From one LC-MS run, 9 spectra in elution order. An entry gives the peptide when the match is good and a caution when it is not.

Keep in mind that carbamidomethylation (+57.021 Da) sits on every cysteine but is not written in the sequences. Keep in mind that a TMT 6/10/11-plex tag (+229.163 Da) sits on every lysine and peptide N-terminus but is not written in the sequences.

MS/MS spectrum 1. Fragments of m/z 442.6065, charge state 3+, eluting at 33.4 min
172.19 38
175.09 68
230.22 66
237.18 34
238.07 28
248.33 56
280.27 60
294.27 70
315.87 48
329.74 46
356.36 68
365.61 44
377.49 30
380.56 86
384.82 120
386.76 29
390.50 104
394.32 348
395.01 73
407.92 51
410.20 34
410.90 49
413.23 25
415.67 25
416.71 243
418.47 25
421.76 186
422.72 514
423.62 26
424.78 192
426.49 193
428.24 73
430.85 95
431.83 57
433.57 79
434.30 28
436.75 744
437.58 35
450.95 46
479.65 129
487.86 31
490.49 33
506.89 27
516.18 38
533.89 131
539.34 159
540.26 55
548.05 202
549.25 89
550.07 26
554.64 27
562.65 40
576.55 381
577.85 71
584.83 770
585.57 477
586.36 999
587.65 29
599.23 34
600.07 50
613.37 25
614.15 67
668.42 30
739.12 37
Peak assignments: 175.09 (y1), 384.82 (b7^3), 394.32 (b3^2), 436.75 (parent-H2O^3), 479.65 (b5^2), 539.34 (y5), 540.26 (y5 isotope), 548.05 (b6^2), 576.55 (b7^2), 668.42 (y6)
Peptide call: KAELGHGR
Probability correct: 90%
Calculated mass: 1324.7981 Da
Taxon: Paratrimastix pyriformis
Precursor neutral mass: 1324.798 Da

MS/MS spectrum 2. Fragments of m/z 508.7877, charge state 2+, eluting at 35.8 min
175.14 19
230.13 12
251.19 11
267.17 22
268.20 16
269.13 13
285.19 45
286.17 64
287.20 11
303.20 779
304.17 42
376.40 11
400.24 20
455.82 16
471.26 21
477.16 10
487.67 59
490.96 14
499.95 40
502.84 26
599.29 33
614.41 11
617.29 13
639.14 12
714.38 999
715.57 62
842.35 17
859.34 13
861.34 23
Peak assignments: 175.14 (y1), 285.19 (y2-H2O), 286.17 (y2-NH3), 303.20 (y2), 400.24 (b2), 471.26 (b3), 499.95 (parent-H2O^2), 714.38 (b5), 715.57 (b5 isotope)
Peptide call: GLAQDQR
Probability correct: 90%
Calculated mass: 1015.5613 Da
Taxon: Paratrimastix pyriformis
Precursor neutral mass: 1015.561 Da

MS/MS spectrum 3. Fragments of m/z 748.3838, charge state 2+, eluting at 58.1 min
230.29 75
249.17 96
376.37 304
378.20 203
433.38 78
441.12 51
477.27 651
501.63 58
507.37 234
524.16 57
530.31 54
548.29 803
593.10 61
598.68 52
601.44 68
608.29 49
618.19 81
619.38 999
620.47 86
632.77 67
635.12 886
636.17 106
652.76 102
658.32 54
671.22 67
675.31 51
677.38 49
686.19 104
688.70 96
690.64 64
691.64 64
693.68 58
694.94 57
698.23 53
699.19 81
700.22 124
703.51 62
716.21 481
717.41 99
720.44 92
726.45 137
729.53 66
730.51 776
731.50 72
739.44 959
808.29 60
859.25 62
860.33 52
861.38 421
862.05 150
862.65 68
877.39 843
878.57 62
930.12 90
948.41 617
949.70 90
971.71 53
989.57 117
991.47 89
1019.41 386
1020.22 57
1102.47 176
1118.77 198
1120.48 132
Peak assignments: none made
Peptide call: unidentified
Precursor neutral mass: 1494.753 Da

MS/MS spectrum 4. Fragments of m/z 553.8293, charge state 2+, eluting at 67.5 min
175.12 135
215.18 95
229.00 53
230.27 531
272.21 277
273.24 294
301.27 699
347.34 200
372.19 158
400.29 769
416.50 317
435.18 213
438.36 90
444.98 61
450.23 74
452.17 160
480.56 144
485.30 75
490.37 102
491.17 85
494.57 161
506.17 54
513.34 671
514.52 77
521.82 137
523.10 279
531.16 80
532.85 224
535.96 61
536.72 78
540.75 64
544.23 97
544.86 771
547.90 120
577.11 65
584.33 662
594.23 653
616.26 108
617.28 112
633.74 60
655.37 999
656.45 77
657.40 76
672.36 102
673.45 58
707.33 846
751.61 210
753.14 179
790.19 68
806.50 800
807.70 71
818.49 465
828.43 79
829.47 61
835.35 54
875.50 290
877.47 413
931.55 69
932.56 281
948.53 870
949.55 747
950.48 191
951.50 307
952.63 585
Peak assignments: 175.12 (y1), 215.18 (y2-NH3), 272.21 (y3-NH3), 273.24 (a1), 301.27 (b1), 372.19 (a2), 400.29 (b2), 435.18 (y4-NH3), 452.17 (y4), 485.30 (a3), 506.17 (y5-NH3), 513.34 (b3), 514.52 (b3 isotope), 523.10 (y5), 544.86 (parent-H2O^2), 584.33 (b4), 594.23 (y6), 655.37 (b5), 656.45 (b5 isotope), 707.33 (y7), 806.50 (y8), 818.49 (b6), 875.50 (b7), 932.56 (b8)
Peptide call: AVIAAYGGR
Probability correct: 90%
Calculated mass: 1105.6447 Da
Precursor neutral mass: 1105.644 Da

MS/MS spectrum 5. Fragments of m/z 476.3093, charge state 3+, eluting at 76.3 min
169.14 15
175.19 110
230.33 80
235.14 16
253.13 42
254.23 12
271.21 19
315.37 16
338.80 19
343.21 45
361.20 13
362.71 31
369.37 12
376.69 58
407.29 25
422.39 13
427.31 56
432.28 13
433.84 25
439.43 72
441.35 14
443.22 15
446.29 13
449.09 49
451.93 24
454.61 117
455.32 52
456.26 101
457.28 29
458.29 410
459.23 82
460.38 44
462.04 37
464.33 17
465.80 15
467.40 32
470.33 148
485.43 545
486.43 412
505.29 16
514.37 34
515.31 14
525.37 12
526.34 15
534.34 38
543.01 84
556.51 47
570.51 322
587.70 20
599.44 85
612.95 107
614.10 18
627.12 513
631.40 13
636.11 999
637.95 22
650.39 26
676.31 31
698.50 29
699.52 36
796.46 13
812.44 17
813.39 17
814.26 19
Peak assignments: none made
Peptide call: not identified
Precursor neutral mass: 1425.906 Da

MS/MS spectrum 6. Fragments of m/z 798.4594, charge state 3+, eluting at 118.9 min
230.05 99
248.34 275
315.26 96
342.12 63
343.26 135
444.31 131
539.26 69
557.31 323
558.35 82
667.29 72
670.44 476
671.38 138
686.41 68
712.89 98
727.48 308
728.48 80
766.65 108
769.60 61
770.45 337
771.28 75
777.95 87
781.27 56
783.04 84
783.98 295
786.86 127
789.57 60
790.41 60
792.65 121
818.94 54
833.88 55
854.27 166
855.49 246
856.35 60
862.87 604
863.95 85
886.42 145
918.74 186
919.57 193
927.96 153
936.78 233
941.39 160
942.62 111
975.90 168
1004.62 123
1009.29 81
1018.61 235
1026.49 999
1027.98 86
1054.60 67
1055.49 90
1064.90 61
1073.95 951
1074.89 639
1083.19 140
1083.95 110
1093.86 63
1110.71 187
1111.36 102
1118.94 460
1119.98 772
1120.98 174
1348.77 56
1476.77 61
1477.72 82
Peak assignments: none made
Peptide call: no reliable match
Precursor neutral mass: 2392.356 Da

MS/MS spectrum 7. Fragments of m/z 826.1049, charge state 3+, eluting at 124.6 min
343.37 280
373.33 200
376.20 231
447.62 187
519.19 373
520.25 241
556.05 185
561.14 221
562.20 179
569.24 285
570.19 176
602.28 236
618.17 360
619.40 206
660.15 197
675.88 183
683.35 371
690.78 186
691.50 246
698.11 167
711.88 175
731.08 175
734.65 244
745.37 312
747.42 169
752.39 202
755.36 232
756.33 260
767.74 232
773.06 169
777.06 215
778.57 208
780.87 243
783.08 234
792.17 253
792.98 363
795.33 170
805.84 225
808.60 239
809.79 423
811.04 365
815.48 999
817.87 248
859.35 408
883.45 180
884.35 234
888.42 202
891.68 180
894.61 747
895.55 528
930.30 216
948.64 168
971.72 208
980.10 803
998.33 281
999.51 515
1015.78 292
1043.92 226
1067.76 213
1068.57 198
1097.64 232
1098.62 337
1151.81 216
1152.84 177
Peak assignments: 343.37 (b1), 519.19 (y4), 569.24 (b3), 618.17 (y5), 683.35 (b4), 755.36 (y6), 792.17 (y13^2), 883.45 (y7), 894.61 (b6), 895.55 (b6 isotope), 930.30 (b14^2), 998.33 (y8), 1067.76 (y18^2), 1097.64 (y9), 1151.81 (b18^2)
Peptide call: LPENPNPFQIVDQHVACIR
Probability correct: 99%
Calculated mass: 2475.2896 Da
Taxon: Paratrimastix pyriformis
Precursor neutral mass: 2475.293 Da

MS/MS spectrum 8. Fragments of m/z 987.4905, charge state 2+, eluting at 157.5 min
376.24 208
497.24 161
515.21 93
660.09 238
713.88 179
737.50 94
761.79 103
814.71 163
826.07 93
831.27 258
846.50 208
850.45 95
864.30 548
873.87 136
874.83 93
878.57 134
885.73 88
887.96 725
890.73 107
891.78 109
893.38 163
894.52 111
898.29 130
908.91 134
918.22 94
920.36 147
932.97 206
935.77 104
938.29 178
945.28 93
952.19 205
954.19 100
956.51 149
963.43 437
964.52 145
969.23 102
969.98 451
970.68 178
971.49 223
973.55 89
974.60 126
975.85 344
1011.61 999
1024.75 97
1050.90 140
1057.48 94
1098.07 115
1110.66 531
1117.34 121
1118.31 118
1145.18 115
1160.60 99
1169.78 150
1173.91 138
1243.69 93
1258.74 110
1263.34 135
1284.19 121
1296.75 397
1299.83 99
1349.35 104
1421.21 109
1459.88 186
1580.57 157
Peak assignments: none made
Peptide call: no peptide assigned
Precursor neutral mass: 1972.966 Da

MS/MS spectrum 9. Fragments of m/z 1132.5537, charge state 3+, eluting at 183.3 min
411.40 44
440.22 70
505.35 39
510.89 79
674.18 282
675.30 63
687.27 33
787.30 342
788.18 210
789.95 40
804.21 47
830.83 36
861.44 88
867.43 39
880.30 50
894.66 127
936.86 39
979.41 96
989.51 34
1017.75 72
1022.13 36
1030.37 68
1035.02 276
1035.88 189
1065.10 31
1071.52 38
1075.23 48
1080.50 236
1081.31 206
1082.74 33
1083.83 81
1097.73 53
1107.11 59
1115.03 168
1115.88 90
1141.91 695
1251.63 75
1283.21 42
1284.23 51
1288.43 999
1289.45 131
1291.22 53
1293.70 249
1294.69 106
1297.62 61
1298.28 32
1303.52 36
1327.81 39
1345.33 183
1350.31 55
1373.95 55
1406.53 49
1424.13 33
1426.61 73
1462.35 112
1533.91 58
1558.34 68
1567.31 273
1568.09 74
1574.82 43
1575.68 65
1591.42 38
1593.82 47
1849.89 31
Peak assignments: none made
Peptide call: none found
Precursor neutral mass: 3394.639 Da

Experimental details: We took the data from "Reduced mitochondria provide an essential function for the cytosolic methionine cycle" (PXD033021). The sample was prepared from Paratrimastix pyriformis. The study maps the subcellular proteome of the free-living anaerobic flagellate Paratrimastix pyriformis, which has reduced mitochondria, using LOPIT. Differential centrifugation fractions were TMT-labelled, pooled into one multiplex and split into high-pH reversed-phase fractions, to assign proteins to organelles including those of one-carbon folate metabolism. Experimental condition: material: cells; tmt channels: differential centrifugation subcellular fractions (LOPIT). Protease: trypsin. The peptide ions were fragmented by CID; the mass spectrometer was Orbitrap Fusion. Expect fragment mass errors of up to 0.5 m/z.